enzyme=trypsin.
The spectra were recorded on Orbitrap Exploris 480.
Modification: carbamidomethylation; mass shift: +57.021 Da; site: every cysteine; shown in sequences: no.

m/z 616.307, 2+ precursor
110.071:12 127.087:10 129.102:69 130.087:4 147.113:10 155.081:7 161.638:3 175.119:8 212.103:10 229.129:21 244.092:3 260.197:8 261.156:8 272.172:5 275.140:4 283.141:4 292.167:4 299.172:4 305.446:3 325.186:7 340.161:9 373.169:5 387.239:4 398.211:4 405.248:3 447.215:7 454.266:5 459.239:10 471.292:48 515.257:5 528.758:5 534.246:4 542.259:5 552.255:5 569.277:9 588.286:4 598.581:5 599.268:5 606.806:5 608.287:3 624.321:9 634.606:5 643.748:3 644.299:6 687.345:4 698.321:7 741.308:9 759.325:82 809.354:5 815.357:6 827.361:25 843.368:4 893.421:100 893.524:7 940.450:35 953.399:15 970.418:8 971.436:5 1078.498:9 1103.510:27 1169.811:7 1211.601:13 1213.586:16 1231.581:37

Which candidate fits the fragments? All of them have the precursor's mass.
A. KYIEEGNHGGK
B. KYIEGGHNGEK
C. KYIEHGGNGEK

Selected: A, KYIEEGNHGGK. Ion types: b and y; matched: 11 for A, 9 for B and 9 for C.

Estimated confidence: 99%
Peak annotations:
ion	m/z
immonium H	110.071
y1-H2O	129.102
y1-NH3	130.087
y1	147.113
y3	261.156
b2-NH3	275.140
b2	292.167
b3-H2O	387.239
y4	398.211
b3	405.248
b10-H2O++	534.246
y10++	552.255
y6	569.277
y7	698.321
y8-H2O	809.354
y8	827.361
y9	940.450
y10	1103.510